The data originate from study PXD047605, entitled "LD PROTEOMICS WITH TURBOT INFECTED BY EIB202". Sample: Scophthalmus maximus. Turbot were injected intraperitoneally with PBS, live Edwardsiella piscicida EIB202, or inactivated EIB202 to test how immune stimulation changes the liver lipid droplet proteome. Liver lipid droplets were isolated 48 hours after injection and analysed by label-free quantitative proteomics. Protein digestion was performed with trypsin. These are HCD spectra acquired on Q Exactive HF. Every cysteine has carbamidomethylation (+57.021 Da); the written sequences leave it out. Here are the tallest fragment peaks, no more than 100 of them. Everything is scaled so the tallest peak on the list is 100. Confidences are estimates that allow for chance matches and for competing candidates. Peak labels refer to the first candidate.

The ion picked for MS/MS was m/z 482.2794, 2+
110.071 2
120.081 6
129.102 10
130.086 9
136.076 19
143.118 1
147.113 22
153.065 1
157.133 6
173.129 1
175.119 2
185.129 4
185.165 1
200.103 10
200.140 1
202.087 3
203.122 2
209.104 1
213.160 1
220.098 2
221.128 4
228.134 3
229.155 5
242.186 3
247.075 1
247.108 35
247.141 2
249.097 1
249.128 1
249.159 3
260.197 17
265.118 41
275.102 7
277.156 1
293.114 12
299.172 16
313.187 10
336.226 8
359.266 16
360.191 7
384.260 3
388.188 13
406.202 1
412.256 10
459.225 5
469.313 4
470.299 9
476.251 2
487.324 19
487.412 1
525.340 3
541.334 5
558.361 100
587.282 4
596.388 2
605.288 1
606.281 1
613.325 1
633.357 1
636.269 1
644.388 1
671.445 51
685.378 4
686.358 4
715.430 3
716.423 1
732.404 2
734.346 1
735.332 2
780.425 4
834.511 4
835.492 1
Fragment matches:
* 147.113 = y1
* 260.197 = y2
* 359.266 = y3
* 487.324 = y4
* 558.361 = y5
* 671.445 = y6
* 336.226 = y6++
* 834.511 = y7
* 293.114 = b2
* 406.202 = b3
* 605.288 = b5
* 129.102 = y1-H2O
* 130.086 = y1-NH3
* 242.186 = y2-H2O
* 469.313 = y4-H2O
* 470.299 = y4-NH3
* 541.334 = y5-NH3
* 275.102 = b2-H2O
* 388.188 = b3-H2O
* 459.225 = b4-H2O
* 587.282 = b5-H2O
* 686.358 = b6-H2O
* 265.118 = a2
* 157.133 = IA-CO internal
* 185.129 = IA internal
* 185.165 = VL-CO internal
* 200.103 = AQ internal
* 200.140 = QV-CO internal
* 213.160 = VL internal
* 228.134 = QV internal
* 249.159 = YI-CO internal
* 277.156 = YI internal
* 299.172 = AQV internal
* 313.187 = IAQ internal
* 412.256 = IAQV internal
* 476.251 = YIAQ internal
* 136.076 = Imm-Y
Suggested sequence: EYIAQVLK
Probability correct: 0.99
Modified residues: none
Formula: C45H74N10O13
Theoretical neutral mass: 962.5437 Da
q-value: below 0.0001